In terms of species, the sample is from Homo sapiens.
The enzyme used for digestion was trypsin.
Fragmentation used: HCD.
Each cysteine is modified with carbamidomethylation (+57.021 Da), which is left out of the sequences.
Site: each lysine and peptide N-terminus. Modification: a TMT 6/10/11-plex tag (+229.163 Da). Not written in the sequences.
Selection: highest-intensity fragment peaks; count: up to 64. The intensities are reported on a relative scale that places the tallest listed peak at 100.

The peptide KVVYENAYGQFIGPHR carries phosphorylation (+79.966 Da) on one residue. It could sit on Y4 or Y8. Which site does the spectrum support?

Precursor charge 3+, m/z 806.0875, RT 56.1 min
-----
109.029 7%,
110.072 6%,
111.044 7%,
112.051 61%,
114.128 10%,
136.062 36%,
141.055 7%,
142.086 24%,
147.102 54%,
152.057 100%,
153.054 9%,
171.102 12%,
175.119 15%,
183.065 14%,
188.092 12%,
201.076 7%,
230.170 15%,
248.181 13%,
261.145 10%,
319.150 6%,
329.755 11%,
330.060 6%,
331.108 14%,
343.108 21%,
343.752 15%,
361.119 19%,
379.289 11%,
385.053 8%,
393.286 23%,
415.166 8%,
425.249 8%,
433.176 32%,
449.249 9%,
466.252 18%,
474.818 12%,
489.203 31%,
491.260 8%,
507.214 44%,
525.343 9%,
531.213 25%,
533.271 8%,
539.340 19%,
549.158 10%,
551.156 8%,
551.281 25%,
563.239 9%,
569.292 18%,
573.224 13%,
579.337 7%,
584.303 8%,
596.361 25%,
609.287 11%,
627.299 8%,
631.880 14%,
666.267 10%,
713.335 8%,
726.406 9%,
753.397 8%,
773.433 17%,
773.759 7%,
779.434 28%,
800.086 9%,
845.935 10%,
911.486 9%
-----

For b5^2 at 539.340, b6^2 at 596.361 and b7^2 at 631.880, Y8 gives a match and placement on Y4 gives none. The residue carrying it is Y8: KVVYENAY[Phospho]GQFIGPHR.

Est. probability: 99%
Matched peaks: 110.07 is imm(H) | 175.12 is y1 | 230.17 is tag ion | 343.75 is b2^2 | 393.29 is b3^2 | 466.25 is y4 | 474.82 is b4^2 | 539.34 is b5^2 | 579.34 is y5 | 596.36 is b6^2 | 631.88 is b7^2 | 726.41 is y6 | 753.40 is b8^2 | 773.43 is parent-H3PO4^3 | 800.09 is parent-H2O^3 | 845.94 is b10^2 | 911.49 is y8